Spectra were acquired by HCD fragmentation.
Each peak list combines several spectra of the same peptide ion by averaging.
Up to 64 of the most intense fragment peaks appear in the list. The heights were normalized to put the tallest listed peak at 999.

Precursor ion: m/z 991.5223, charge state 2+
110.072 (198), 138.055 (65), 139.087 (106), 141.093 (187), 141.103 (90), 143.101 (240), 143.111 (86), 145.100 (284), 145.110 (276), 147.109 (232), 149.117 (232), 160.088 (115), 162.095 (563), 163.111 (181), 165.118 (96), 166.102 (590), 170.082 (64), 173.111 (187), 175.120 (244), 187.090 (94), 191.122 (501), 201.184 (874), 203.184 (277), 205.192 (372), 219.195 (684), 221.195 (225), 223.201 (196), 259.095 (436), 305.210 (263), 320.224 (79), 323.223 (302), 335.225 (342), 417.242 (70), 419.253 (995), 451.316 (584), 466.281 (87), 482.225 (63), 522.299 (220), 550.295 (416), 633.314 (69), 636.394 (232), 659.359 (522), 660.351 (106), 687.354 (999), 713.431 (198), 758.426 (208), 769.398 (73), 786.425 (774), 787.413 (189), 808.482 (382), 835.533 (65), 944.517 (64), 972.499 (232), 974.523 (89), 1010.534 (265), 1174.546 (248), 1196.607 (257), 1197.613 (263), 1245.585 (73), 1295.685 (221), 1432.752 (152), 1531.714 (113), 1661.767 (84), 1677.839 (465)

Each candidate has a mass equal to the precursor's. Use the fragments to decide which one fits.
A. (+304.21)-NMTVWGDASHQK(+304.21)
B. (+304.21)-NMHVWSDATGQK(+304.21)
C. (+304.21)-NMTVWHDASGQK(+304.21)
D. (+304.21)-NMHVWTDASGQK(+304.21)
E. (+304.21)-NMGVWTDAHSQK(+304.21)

(+304.21)-NMHVWSDATGQK(+304.21), listed as B. Counting the matched b and y ions gives 5 for A, 15 for B, 6 for C, 12 for D and 5 for E.

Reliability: 99%
Identified fragments:
110.072: H immonium
305.210: intact tag
419.253: b1
451.316: y1
522.299: a2
550.295: b2
636.394: y3
659.359: a3
660.351: a3 13C
687.354: b3
758.426: a4
769.398: b4-NH3
786.425: b4
808.482: y5
944.517: a5
972.499: b5
1010.534: y7
1174.546: b7
1196.607: y8
1197.613: y8 13C
1245.585: b8
1295.685: y9
1432.752: y10
1531.714: b11